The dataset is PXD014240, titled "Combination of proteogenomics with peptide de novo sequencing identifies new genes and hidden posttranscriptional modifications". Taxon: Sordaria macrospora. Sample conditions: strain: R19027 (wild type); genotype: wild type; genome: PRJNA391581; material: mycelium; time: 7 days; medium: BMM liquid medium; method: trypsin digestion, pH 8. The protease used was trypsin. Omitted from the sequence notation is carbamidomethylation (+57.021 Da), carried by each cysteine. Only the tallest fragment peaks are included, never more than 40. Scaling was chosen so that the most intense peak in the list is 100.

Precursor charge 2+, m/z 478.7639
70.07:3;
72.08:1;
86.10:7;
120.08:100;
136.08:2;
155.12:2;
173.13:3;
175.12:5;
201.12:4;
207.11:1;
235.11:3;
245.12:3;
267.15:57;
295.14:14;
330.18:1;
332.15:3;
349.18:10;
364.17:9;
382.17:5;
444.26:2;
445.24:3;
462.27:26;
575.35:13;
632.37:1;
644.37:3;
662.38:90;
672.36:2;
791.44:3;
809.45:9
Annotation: 175.12 [y1 +R], 349.18 [y3 +SS], 462.27 [y4 +L], 575.35 [y5 +I], 662.38 [y6 +S], 809.45 [y7 +F], 295.14 [b2 +FF], 382.17 [b3 +S], 245.12 [y2-NH3], 332.15 [y3-NH3], 444.26 [y4-H2O], 445.24 [y4-NH3], 644.37 [y6-H2O], 791.44 [y7-H2O], 364.17 [b3-H2O], 267.15 [a2], 173.13 [internal SI-CO], 201.12 [internal SI], 207.11 [internal FS-CO], 235.11 [internal FS], 86.10 [imm. L/I], 120.08 [imm. F]
Candidates:
- FFSILSSR [0.99]
Molecular formula: C45H69N11O12
Monoisotopic mass: 955.5127 Da
Error: +0.6 ppm
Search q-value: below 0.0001
Source protein: Uncharacterized protein (SMACR_07978, A0A8S8ZTL5)
Protein positions: 149-156
Taxon: Sordaria macrospora
Neutral mass: 955.513 Da